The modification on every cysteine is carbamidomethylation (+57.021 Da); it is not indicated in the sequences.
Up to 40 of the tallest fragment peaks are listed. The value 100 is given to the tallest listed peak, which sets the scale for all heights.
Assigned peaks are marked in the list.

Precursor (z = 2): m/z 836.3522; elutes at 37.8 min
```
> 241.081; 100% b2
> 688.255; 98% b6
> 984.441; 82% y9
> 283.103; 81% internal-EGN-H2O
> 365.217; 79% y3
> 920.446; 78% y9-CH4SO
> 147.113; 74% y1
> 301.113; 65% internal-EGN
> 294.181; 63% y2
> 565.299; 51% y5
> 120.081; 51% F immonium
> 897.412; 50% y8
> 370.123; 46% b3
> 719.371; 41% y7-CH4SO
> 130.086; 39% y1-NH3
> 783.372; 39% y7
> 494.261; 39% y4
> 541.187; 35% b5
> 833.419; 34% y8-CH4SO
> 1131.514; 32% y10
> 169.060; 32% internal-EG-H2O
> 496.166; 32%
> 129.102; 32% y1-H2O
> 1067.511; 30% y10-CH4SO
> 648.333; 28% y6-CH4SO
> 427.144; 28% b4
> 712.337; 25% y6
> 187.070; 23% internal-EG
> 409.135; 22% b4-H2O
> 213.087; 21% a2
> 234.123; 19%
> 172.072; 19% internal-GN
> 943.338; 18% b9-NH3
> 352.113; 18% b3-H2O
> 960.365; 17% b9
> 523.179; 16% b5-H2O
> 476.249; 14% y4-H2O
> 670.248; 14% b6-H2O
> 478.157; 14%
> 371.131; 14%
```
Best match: (pyro)-QEEGNFSNAM(ox)AEAFK 99%
Calculated mass: 1670.6883 Da
Error: +1.0 ppm
Share of listed intensity explained: 95%
Backbone bonds with an ion: 13 of 14

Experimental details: The protease here was trypsin. Which instrument and fragmentation? Q Exactive and HCD.